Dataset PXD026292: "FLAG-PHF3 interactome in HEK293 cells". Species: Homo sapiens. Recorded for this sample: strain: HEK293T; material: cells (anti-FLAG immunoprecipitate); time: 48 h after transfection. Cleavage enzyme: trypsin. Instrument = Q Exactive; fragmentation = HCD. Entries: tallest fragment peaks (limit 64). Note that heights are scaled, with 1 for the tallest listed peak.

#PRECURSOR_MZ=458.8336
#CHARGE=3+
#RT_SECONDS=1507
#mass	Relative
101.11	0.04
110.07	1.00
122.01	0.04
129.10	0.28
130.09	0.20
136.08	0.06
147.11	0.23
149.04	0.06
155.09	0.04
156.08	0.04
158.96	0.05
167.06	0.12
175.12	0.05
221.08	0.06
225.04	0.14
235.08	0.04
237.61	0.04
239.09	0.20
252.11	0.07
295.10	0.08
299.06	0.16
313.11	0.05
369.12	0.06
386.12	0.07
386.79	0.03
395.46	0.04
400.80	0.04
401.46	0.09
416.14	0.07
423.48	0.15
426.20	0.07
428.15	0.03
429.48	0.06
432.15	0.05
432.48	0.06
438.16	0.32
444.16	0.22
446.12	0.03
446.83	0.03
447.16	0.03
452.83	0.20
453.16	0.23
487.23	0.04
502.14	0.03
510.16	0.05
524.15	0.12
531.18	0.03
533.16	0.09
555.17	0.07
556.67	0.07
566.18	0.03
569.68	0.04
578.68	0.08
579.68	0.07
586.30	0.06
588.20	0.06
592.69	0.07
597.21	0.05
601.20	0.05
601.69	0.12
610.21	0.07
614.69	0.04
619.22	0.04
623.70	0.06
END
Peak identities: no ion series assigned
Assignment: not identified
Measured neutral mass: 1373.479 Da